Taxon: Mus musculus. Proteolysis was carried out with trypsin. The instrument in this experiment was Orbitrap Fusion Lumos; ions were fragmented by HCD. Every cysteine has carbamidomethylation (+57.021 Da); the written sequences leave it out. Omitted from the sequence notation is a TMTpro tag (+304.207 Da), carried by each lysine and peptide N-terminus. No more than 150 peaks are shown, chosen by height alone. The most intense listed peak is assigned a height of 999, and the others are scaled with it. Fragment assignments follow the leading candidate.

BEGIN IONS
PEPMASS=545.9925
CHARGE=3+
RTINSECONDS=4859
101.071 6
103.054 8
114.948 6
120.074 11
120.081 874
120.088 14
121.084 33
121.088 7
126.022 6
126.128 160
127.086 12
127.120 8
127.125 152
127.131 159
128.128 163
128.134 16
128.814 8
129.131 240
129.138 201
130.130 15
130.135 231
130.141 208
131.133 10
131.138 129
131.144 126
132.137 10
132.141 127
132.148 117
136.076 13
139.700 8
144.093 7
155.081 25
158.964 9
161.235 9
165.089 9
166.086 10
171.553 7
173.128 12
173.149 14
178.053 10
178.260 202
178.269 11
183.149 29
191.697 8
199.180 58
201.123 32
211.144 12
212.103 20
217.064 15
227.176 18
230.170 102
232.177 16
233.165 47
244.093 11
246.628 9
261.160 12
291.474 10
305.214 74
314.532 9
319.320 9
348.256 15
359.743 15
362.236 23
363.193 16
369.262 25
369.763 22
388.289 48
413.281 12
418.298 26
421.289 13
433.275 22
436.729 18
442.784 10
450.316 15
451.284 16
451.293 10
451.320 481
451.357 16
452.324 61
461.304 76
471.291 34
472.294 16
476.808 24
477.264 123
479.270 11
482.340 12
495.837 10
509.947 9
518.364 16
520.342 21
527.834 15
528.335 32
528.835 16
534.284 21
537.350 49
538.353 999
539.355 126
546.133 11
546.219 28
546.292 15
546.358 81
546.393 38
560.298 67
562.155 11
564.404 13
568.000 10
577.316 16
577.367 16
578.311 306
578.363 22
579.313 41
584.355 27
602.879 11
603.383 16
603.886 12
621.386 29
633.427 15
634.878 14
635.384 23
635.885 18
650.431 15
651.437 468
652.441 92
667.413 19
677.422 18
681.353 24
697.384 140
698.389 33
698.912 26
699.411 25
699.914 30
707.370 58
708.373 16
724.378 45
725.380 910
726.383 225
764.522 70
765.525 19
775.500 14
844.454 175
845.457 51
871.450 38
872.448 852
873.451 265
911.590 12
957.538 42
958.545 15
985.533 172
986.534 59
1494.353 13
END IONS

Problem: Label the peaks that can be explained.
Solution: 451.32 is y1, 538.35 is y2, 651.44 is y3, 764.52 is y4, 911.59 is y5, 362.24 is b1, 477.26 is b2, 578.31 is b3, 725.38 is b4, 872.45 is b5, 985.53 is b6, 520.34 is y2-H2O, 633.43 is y3-H2O, 560.30 is b3-H2O, 707.37 is b4-H2O, 697.38 is a4, 844.45 is a5, 957.54 is a6, 173.13 is internal-IS-CO, 199.18 is internal-II-CO, 201.12 is internal-IS, 227.18 is internal-II, 233.17 is internal-FI-CO, 261.16 is internal-FI, 120.08 is imm F, 305.21 is tag ion, 126.13 is reporter, 127.12 is reporter, 127.13 is reporter, 127.13 is reporter, 128.13 is reporter, 128.13 is reporter, 129.13 is reporter, 129.14 is reporter, 130.13 is reporter, 130.14 is reporter, 130.14 is reporter, 131.13 is reporter, 131.14 is reporter, 131.14 is reporter, 132.14 is reporter, 132.14 is reporter, 132.15 is reporter, 121.08 is imm F iso1, 452.32 is y1 iso1, 539.36 is y2 iso1, 579.31 is b3 iso1, 652.44 is y3 iso1, 698.39 is a4 iso1, 708.37 is b4-H2O iso1, 726.38 is b4 iso1, 765.53 is y4 iso1, 845.46 is a5 iso1, 873.45 is b5 iso1, 958.55 is a6 iso1, 986.53 is b6 iso1

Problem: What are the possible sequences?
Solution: GDTFFIISK
Confidence in the match: near certain

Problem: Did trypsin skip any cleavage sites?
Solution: No site was missed.

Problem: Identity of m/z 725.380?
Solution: mz=725.380; ion=b4; description=the first 4 residues (GDTF), charge 1+